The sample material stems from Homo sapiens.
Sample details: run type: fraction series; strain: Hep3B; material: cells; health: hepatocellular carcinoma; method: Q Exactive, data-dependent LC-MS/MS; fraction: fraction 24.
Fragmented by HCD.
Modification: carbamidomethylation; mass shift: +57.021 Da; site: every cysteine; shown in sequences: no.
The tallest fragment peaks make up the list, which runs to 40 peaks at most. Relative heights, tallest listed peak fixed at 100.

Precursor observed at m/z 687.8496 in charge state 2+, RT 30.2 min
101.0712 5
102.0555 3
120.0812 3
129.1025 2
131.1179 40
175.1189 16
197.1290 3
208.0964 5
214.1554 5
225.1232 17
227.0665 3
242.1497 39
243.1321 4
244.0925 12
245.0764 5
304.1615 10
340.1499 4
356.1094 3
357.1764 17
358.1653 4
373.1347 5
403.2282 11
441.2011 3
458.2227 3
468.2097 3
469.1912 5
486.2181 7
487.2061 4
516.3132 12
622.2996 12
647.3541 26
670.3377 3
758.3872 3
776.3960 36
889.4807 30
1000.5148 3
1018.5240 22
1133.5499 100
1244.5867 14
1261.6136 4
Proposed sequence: LQDELEMLVER - secure, 99%
Mods: none; Formula: C58H99N15O21S; Theoretical neutral mass: 1373.6861 Da; Precursor mass error: -1.0 ppm; Explained intensity: 87%; Bond coverage: 10 of 10; Protein: 26S proteasome non-ATPase regulatory subunit 2 (PSMD2, Q13200); Position in protein: 52-62; Protein's organism: Homo sapiens; Observed mass: 1373.685 Da; Order taken from the database: none
Labelled peaks: 101.0712 [Q immonium], 102.0555 [E immonium], 175.1189 [y1], 214.1554 [a2], 225.1232 [b2-NH3], 227.0665 [internal-DE-H2O], 242.1497 [b2], 243.1321 [internal-EL], 244.0925 [internal-QD], 245.0764 [internal-DE], 304.1615 [y2], 340.1499 [b3-NH3], 357.1764 [b3], 373.1347 [internal-QDE], 403.2282 [y3], 458.2227 [a4], 468.2097 [b4-H2O], 469.1912 [b4-NH3], 486.2181 [b4], 487.2061 [internal-DELE], 516.3132 [y4], 622.2996 [y10-H2O 2+], 647.3541 [y5], 758.3872 [y6-H2O], 776.3960 [y6], 889.4807 [y7], 1000.5148 [y8-H2O], 1018.5240 [y8], 1133.5499 [y9], 1244.5867 [y10-NH3], 1261.6136 [y10]